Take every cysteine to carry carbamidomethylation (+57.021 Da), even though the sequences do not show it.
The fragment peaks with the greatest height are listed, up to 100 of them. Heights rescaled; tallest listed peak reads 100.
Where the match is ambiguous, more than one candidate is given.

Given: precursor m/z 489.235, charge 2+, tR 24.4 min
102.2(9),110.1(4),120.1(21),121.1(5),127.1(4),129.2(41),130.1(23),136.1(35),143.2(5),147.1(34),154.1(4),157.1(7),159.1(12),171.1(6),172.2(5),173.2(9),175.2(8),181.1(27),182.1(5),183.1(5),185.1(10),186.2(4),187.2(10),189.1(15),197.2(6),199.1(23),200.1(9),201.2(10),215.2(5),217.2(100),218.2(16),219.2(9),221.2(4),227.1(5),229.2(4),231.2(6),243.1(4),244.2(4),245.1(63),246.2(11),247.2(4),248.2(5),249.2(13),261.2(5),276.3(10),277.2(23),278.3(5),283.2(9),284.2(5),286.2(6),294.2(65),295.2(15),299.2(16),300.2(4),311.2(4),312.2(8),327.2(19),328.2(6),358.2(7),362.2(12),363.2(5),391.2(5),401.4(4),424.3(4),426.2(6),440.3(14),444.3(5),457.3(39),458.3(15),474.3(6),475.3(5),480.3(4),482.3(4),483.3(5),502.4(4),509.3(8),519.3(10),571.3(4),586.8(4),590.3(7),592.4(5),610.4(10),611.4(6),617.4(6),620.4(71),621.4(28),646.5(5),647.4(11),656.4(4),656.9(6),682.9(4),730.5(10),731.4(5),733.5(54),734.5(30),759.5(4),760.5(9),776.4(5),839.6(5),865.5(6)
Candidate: DEIYYFK
How sure: 99%
Modifications: none
Chemical formula: C48H64N8O14
Calculated monoisotopic mass: 976.4542 Da
Explained intensity: 51%
Backbone bonds with an ion: 5 of 6
Protein: Histidine--tRNA ligase (Nmar_0236, A9A304)
Organism: Nitrosopumilus maritimus
Residues the ladder does not order: D1-E2
Peaks accounted for: y1 = 147.1, y2 = 294.2, y3 = 457.3, y4 = 620.4, y5 = 733.5, b2 = 245.1, b3 = 358.2, y1-H2O = 129.2, y2-H2O = 276.3, y2-NH3 = 277.2, y3-NH3 = 440.3, b2-H2O = 227.1, a2 = 217.2, immonium F = 120.1, immonium Y = 136.1, y3 isotope = 458.3, y4 isotope = 621.4, y5 isotope = 734.5

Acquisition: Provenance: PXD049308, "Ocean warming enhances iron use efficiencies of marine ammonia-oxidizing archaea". Species sampled: Nitrosopumilus maritimus SCM1. Experimental condition: strain: SCM1; material: whole cells; medium: trace metal clean medium with 1 mM ammonia. Peptides were produced with trypsin as the protease. MS instrument: Orbitrap Fusion. Low-resolution MS/MS; allow 0.5 m/z on fragment masses.